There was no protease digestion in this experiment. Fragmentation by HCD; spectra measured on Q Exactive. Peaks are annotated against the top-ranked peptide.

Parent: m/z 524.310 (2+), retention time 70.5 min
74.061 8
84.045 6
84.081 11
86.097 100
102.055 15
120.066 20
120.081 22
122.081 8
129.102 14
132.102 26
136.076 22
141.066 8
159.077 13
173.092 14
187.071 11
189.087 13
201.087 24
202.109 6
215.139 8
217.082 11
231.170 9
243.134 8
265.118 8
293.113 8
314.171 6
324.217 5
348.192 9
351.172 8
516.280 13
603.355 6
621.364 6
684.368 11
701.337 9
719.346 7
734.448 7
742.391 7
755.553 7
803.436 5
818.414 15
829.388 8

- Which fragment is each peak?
  74.06 T immonium; 84.05 E-H2O immonium; 84.08 K-NH3 immonium; 86.10 L/I immonium; 102.06 E immonium; 132.10 y1; 173.09 a2; 201.09 b2; 314.17 b3; 603.36 y5-H2O; 621.36 y5; 734.45 y6; 803.44 b7

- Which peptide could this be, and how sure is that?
  AEILM[+15.9949]KTLL, secure, 99%

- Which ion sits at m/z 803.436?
  At m/z 803.436: b7, corresponding to the first 7 residues (AEILMKT), charge 1+.